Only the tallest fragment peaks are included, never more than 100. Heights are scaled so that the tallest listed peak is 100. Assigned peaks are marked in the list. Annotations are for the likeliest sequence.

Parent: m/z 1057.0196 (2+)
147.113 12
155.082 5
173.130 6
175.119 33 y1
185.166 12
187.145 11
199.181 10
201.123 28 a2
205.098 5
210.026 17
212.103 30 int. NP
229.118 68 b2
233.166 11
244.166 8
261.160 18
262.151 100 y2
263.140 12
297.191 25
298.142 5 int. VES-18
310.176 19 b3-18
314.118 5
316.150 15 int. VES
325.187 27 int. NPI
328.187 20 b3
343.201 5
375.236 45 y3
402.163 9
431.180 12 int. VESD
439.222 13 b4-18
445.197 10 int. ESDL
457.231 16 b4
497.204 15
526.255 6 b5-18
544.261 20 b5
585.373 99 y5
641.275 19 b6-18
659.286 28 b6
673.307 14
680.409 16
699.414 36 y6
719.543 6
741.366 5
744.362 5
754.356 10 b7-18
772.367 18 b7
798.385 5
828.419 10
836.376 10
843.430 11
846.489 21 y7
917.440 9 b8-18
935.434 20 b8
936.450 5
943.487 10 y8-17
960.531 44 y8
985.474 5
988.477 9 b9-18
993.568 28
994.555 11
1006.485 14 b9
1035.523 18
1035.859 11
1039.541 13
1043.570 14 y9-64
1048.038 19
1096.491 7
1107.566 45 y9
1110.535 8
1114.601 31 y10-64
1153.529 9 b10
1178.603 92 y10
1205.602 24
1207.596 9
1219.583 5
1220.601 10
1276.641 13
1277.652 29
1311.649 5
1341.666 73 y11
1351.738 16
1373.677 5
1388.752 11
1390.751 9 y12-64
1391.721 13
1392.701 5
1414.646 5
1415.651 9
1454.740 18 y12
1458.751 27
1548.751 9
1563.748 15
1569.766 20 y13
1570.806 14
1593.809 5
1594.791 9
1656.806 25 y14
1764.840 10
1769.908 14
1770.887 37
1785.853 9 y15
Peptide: EVVESDLYAM[Oxidation]NFNPIISR - 0.99
Mods: oxidation on M10; Molecular formula: C93H145N23O31S; Monoisotopic mass: 2112.0198 Da; Intensity explained: 62%; Protein: NAD(P)H dehydrogenase [quinone] 1 (NQO1, P15559); Protein positions: 36-53; Species: Homo sapiens; Observed mass: 2112.025 Da; Order not fixed by the main ion series: E1-V2, P14-I15

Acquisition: The sample originates from Homo sapiens. Recorded for this sample: material: glioblastoma cell line cells. Fragmented by HCD.